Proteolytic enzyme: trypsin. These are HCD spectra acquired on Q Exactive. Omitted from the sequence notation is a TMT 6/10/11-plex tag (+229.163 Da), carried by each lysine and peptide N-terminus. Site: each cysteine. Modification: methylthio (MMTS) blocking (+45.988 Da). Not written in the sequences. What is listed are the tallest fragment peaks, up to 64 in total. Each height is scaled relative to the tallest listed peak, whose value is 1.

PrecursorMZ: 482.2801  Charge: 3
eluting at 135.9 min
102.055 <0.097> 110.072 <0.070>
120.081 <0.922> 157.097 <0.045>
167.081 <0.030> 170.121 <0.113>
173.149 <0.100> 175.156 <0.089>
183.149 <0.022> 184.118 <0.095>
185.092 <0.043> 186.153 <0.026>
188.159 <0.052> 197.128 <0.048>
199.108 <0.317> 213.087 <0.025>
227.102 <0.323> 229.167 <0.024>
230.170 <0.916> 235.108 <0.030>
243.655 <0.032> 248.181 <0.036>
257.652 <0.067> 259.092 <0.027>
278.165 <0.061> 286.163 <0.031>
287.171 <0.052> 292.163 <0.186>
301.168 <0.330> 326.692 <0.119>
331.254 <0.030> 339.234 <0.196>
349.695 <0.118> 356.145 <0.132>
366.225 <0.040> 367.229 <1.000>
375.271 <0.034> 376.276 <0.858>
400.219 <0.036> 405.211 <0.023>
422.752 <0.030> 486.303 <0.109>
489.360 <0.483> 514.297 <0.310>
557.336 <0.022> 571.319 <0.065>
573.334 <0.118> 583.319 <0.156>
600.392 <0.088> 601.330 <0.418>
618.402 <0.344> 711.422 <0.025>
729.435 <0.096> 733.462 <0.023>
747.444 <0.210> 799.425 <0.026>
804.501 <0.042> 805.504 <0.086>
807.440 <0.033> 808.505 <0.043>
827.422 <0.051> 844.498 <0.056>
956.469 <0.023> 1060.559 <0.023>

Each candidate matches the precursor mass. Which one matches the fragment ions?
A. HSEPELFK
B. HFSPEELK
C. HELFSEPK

Candidate B: HFSPEELK. The matched b and y ions number 4 for A, 15 for B and 3 for C.

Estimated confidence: secure, 99%
Interpreted peaks: 102.055 [Imm-E] | 110.072 [Imm-H] | 120.081 [Imm-F] | 157.097 [SP-CO internal] | 167.081 [SP-H2O internal] | 184.118 [b(1)++] | 185.092 [SP internal] | 199.108 [PE-CO internal] | 227.102 [PE internal] | 230.170 [intact tag] | 235.108 [FS internal] | 257.652 [b(2)++] | 259.092 [EE internal] | 292.163 [b(3)-H2O++] | 301.168 [b(3)++] | 339.234 [a(1)] | 349.695 [b(4)++] | 356.145 [PEE internal] | 367.229 [b(1)] | 376.276 [y(1)] | 405.211 [b(5)-H2O++] | 422.752 [y(5)++] | 486.303 [a(2)] | 489.360 [y(2)] | 514.297 [b(2)] | 573.334 [a(3)] | 583.319 [b(3)-H2O] | 600.392 [y(3)-H2O] | 601.330 [b(3)] | 618.402 [y(3)] | 729.435 [y(4)-H2O] | 747.444 [y(4)] | 799.425 [a(5)] | 827.422 [b(5)] | 844.498 [y(5)] | 956.469 [b(6)]